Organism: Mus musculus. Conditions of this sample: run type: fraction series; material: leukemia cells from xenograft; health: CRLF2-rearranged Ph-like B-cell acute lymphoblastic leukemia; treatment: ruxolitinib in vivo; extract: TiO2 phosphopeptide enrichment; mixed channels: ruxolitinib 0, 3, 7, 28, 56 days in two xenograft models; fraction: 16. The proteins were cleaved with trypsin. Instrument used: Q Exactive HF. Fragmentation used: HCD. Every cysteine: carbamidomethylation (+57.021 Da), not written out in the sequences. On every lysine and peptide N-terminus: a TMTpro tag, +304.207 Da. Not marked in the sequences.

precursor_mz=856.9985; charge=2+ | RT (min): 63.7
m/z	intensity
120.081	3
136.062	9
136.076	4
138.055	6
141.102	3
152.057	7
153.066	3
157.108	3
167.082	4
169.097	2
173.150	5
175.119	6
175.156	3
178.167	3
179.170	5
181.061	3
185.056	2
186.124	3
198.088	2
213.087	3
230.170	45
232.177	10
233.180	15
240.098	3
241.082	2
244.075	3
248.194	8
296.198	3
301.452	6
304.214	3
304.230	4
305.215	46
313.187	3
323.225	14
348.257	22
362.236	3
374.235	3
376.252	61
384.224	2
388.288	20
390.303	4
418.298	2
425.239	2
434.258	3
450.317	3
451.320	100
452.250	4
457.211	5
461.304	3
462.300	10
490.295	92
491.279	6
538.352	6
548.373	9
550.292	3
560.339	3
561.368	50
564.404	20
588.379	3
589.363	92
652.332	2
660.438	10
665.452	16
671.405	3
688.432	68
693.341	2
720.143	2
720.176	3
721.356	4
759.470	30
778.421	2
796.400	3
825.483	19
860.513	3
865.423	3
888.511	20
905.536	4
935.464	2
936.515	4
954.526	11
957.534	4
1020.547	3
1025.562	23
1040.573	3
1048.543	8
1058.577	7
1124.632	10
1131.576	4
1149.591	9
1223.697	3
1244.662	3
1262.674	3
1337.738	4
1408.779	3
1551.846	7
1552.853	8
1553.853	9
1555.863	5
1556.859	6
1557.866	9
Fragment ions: 305.215 (whole tag), 313.187 (internal NVV), 348.257 (a1), 376.252 (b1), 384.224 (internal NVVA), 451.320 (y1), 462.300 (a2), 490.295 (b2), 561.368 (a3), 564.404 (y2), 589.363 (b3), 660.438 (a4), 665.452 (y3), 671.405 (b4-NH3), 688.432 (b4), 759.470 (b5), 825.483 (y4), 860.513 (a6), 888.511 (b6), 936.515 (y5-H2O), 954.526 (y5), 1020.547 (a7), 1025.562 (y6), 1048.543 (b7), 1124.632 (y7), 1131.576 (b8-H2O), 1149.591 (b8), 1223.697 (y8), 1244.662 (b9-H2O), 1262.674 (b9), 1337.738 (y9)
Possible sequences:
#1 ANVVAECTLK, probability 0.99
Backbone bonds with an ion: 9 of 9
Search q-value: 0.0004
From protein: Lymphoid enhancer-binding factor 1 (Lef1, P27782)
Residues: 313-322
Taxon: Mus musculus
Neutral mass: 1711.982 Da
Order taken from the database: none